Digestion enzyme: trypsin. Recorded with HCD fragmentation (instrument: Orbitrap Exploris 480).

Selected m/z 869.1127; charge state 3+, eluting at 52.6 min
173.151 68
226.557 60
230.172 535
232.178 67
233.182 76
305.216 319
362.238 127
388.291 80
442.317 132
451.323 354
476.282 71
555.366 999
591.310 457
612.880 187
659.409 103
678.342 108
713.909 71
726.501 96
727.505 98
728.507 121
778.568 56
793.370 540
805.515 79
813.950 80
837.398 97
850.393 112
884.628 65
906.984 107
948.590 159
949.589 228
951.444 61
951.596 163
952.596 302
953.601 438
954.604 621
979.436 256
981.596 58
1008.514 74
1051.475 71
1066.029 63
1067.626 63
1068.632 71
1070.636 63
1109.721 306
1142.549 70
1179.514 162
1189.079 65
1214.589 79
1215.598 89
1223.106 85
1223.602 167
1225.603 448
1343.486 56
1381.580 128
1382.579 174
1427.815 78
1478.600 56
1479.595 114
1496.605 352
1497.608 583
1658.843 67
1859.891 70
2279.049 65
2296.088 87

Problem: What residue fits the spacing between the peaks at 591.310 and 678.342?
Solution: The residue mass of serine (S) is 87.032, which matches the gap of 87.032.

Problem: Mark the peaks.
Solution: y1 +K[+304.2071] = 451.32, y2++ +K[+304.2071] = 442.32, y4 +PE = 1109.72, y4++ = 555.37, y5++ +D = 612.88, y7++ +SD = 713.91, y9++ +AE = 813.95, y11++ +GE = 906.98, b1 +[+304.2071]-G = 362.24, b2 +N = 476.28, b3 +D = 591.31, b4 +S = 678.34, b5 +D = 793.37, b6 +G = 850.39, b7 +E = 979.44, b9 +AE = 1179.51, b11 +SD = 1381.58, b12 +D = 1496.61, b12-H2O = 1478.60, a7 = 951.44, internal PEK[+304.2071] = 659.41, whole tag = 305.22, b11 isotope = 1382.58, b12 isotope = 1497.61

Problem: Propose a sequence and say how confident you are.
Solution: [+304.2071]-GNDSDGEAESDDPEK[+304.2071]K[+304.2071]
Chance of being right: 0.99